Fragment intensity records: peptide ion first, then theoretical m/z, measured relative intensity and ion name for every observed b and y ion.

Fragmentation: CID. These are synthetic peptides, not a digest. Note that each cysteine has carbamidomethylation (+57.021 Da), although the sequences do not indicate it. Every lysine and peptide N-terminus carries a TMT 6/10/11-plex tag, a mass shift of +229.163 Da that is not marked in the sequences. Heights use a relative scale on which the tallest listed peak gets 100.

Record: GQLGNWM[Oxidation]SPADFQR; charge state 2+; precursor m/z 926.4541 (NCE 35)
- ion at 287.192, 3.0 b1
- ion at 303.178, 1.0 y2
- ion at 415.250, 18.0 b2
- ion at 450.246, 90.0 y3
- ion at 528.334, 16.0 b3
- ion at 565.273, 8.0 y4
- ion at 585.356, 8.0 b4
- ion at 636.310, 3.0 y5
- ion at 662.791, 2.0 y11(2+)
- ion at 699.399, 22.0 b5
- ion at 733.363, 30.0 y6
- ion at 783.362, 1.0 y13(2+)
- ion at 820.395, 22.0 y7
- ion at 885.478, 100.0 b6
- ion at 967.430, 8.0 y8
- ion at 1032.513, 17.0 b7
- ion at 1119.545, 21.0 b8
- ion at 1153.510, 9.0 y9
- ion at 1267.552, 5.0 y10
- ion at 1287.635, 8.0 b10
- ion at 1324.574, 17.0 y11
- ion at 1402.662, 79.0 b11
- ion at 1437.658, 9.0 y12
- ion at 1549.731, 5.0 b12
- ion at 1565.717, 1.0 y13
- ion at 1677.789, 9.0 b13

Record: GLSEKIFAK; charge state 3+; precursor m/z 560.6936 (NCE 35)
- ion at 188.642, 4.0 y1(2+)
- ion at 287.192, 16.0 b1
- ion at 376.276, 44.0 y1
- ion at 400.276, 17.0 b2
- ion at 447.313, 56.0 y2
- ion at 487.308, 100.0 b3
- ion at 532.865, 96.0 y5(2+)
- ion at 543.850, 100.0 b6(2+)
- ion at 594.381, 100.0 y3
- ion at 597.387, 17.0 y6(2+)
- ion at 616.350, 56.0 b4
- ion at 617.384, 100.0 b7(2+)
- ion at 640.903, 67.0 y7(2+)
- ion at 652.903, 61.0 b8(2+)
- ion at 697.445, 36.0 y8(2+)
- ion at 707.465, 44.0 y4
- ion at 973.608, 3.0 b5
- ion at 1086.692, 4.0 b6
- ion at 1233.761, 2.0 b7
- ion at 1304.798, 2.0 b8

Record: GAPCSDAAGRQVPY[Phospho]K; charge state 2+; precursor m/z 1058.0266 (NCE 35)
- ion at 358.229, 16.0 b2
- ion at 376.276, 7.0 y1
- ion at 578.807, 1.0 y7(2+)
- ion at 614.326, 6.0 y8(2+)
- ion at 615.312, 7.0 b4
- ion at 649.845, 3.0 y9(2+)
- ion at 650.817, 3.0 b11(2+)
- ion at 700.351, 5.0 b12(2+)
- ion at 702.344, 4.0 b5
- ion at 716.358, 100.0 y3
- ion at 748.878, 9.0 b13(2+)
- ion at 750.874, 2.0 y11(2+)
- ion at 815.427, 17.0 y4
- ion at 817.371, 94.0 b6
- ion at 830.889, 19.0 y12(2+)
- ion at 870.392, 2.0 b14(2+)
- ion at 879.416, 31.0 y13(2+)
- ion at 888.408, 7.0 b7
- ion at 914.934, 14.0 y14(2+)
- ion at 943.485, 21.0 y5
- ion at 959.445, 16.0 b8
- ion at 1016.467, 27.0 b9
- ion at 1099.586, 3.0 y6
- ion at 1156.608, 9.0 y7
- ion at 1172.568, 9.0 b10
- ion at 1227.645, 2.0 y8
- ion at 1298.682, 69.0 y9
- ion at 1300.627, 17.0 b11
- ion at 1399.695, 100.0 b12
- ion at 1413.709, 3.0 y10
- ion at 1496.748, 1.0 b13
- ion at 1500.741, 4.0 y11
- ion at 1660.772, 3.0 y12
- ion at 1739.777, 4.0 b14
- ion at 1757.824, 7.0 y13

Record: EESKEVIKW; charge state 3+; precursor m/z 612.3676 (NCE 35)
- ion at 205.097, 6.7 y1
- ion at 359.213, 20.0 b1
- ion at 387.757, 3.3 y4(2+)
- ion at 466.776, 36.7 b4(2+)
- ion at 488.255, 33.3 b2
- ion at 531.298, 66.7 b5(2+)
- ion at 562.355, 46.7 y2
- ion at 575.287, 6.7 b3
- ion at 580.832, 100.0 b6(2+)
- ion at 630.908, 13.3 y6(2+)
- ion at 637.374, 30.0 b7(2+)
- ion at 674.424, 70.0 y7(2+)
- ion at 675.439, 43.3 y3
- ion at 738.945, 66.7 y8(2+)
- ion at 774.508, 30.0 y4
- ion at 816.003, 30.0 b8(2+)
- ion at 903.550, 10.0 y5
- ion at 932.545, 10.0 b4
- ion at 1061.588, 3.3 b5
- ion at 1160.656, 3.3 b6
- ion at 1273.740, 6.7 b7

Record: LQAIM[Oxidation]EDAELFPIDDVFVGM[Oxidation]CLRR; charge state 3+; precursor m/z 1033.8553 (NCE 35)
- ion at 577.302, 80.0 y9(2+)
- ion at 634.816, 100.0 y10(2+)
- ion at 797.397, 20.0 y13(2+)
- ion at 927.474, 40.0 y15(2+)
- ion at 1046.539, 40.0 b7
- ion at 1315.127, 20.0 y22(2+)
- ion at 1359.703, 20.0 b10
- ion at 1506.771, 20.0 b11
- ion at 1831.935, 40.0 b14
- ion at 1946.962, 20.0 b15

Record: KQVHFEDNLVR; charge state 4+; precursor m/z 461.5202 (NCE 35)
- ion at 175.119, 6.0 y1
- ion at 274.187, 9.0 y2
- ion at 294.218, 1.0 b1(2+)
- ion at 308.674, 34.0 y5(2+)
- ion at 317.876, 25.0 b4(3+)
- ion at 358.247, 17.0 b2(2+)
- ion at 366.899, 16.0 b5(3+)
- ion at 387.271, 6.0 y3
- ion at 407.781, 36.0 b3(2+)
- ion at 409.913, 54.0 b6(3+)
- ion at 446.730, 22.0 y7(2+)
- ion at 448.255, 41.0 b7(3+)
- ion at 476.311, 100.0 b4(2+)
- ion at 486.270, 25.0 b8(3+)
- ion at 501.314, 17.0 y4
- ion at 515.259, 4.0 y8(2+)
- ion at 523.964, 10.0 b9(3+)
- ion at 549.845, 6.0 b5(2+)
- ion at 556.987, 5.0 b10(3+)
- ion at 614.366, 4.0 b6(2+)
- ion at 616.341, 38.0 y5
- ion at 671.880, 3.0 b7(2+)
- ion at 728.901, 9.0 b8(2+)
- ion at 745.384, 16.0 y6
- ion at 785.443, 4.0 b9(2+)
- ion at 814.555, 2.0 b3
- ion at 892.452, 6.0 y7

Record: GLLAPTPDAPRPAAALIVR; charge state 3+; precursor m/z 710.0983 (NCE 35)
- ion at 287.192, 3.0 b1
- ion at 400.276, 9.0 b2
- ion at 483.814, 1.0 y9(2+)
- ion at 513.360, 15.0 b3
- ion at 532.340, 5.0 y10(2+)
- ion at 567.859, 100.0 y11(2+)
- ion at 571.393, 1.0 y5
- ion at 584.397, 26.0 b4
- ion at 642.430, 3.0 y6
- ion at 659.888, 6.0 b11(2+)
- ion at 673.899, 2.0 y13(2+)
- ion at 681.450, 2.0 b5
- ion at 772.949, 20.0 y15(2+)
- ion at 779.451, 1.0 b14(2+)
- ion at 782.497, 7.0 b6
- ion at 808.468, 15.0 y16(2+)
- ion at 810.520, 20.0 y8
- ion at 814.970, 8.0 b15(2+)
- ion at 865.010, 16.0 y17(2+)
- ion at 871.512, 19.0 b16(2+)
- ion at 921.552, 5.0 y18(2+)
- ion at 928.054, 19.0 b17(2+)
- ion at 977.588, 14.0 b18(2+)
- ion at 994.577, 44.0 b8
- ion at 1065.614, 3.0 b9
- ion at 1134.711, 1.0 y11

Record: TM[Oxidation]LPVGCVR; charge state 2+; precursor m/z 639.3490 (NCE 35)
- ion at 274.187, 6.3 y2
- ion at 331.218, 28.4 b1
- ion at 434.218, 5.3 y3
- ion at 474.244, 22.1 y8(2+)
- ion at 478.253, 20.0 b2
- ion at 491.239, 14.7 y4
- ion at 590.308, 7.4 y5
- ion at 591.337, 56.8 b3
- ion at 687.361, 100.0 y6
- ion at 688.390, 35.8 b4
- ion at 787.459, 31.6 b5
- ion at 800.445, 29.5 y7
- ion at 844.480, 18.9 b6
- ion at 947.480, 24.2 y8
- ion at 1004.511, 18.9 b7
- ion at 1103.579, 18.9 b8

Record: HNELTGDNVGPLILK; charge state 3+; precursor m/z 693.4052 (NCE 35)
- ion at 376.276, 36.0 y1
- ion at 406.794, 17.0 y5(2+)
- ion at 412.727, 1.0 b5(2+)
- ion at 435.305, 18.0 y6(2+)
- ion at 484.839, 3.0 y7(2+)
- ion at 489.360, 78.0 y2
- ion at 498.751, 4.0 b7(2+)
- ion at 541.860, 4.0 y8(2+)
- ion at 555.773, 26.0 b8(2+)
- ion at 602.444, 21.0 y3
- ion at 605.307, 84.0 b9(2+)
- ion at 610.315, 1.0 b3
- ion at 627.885, 2.0 y10(2+)
- ion at 633.817, 47.0 b10(2+)
- ion at 678.408, 2.0 y11(2+)
- ion at 682.344, 4.0 b11(2+)
- ion at 715.528, 4.0 y4
- ion at 723.399, 2.0 b4
- ion at 738.886, 23.0 b12(2+)
- ion at 795.428, 100.0 b13(2+)
- ion at 812.581, 23.0 y5
- ion at 824.446, 2.0 b5
- ion at 851.970, 54.0 b14(2+)
- ion at 869.602, 41.0 y6
- ion at 881.468, 2.0 b6
- ion at 968.671, 2.0 y7
- ion at 996.495, 2.0 b7
- ion at 1110.538, 2.0 b8
- ion at 1209.606, 13.0 b9
- ion at 1266.628, 10.0 b10